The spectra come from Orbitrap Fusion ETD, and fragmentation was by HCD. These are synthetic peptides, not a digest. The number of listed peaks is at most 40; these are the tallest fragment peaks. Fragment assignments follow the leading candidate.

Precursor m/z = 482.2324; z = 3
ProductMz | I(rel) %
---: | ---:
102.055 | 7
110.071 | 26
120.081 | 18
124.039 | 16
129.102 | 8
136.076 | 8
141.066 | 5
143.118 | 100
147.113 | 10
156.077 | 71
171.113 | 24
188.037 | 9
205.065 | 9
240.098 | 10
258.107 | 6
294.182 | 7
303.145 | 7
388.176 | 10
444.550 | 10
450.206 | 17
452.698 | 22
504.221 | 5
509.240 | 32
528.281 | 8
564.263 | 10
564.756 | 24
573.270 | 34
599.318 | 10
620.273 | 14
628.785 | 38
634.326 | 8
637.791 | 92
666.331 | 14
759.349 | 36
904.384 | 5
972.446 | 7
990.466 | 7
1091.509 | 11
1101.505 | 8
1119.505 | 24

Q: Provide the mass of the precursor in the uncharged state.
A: Subtract 1.00728 from the m/z and multiply the result by 3: 1443.675 Da.

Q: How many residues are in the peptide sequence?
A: 12 amino acid residues.

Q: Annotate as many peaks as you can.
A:
  143.118 a2+
  637.791 y10++
  156.077 y1+
  628.785 y10-H2O++
  573.270 y9++
  509.240 y8++
  110.071 imm. H
  564.756 y9-NH3++
  171.113 b2+
  452.698 y7++
  120.081 imm. F
  240.098 internal EQ-H2O
  388.176 y6++
  564.263 y9-H2O++
  102.055 imm. E
  303.145 y2+
  258.107 internal EQ
  504.221 y4+
  904.384 y7+

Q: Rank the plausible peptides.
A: GLEQIERDNSFH, 99%

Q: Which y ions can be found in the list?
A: y1, y2, y4, y6, y7, y8, y9 and y10.

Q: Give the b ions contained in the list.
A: b2.

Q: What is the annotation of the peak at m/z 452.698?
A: The peak at m/z 452.698 is assigned to y7++, which represents the last 7 residues (ERDNSFH), charge 2+.

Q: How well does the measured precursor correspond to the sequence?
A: Calculated m/z: 482.2320; error: +0.8 ppm.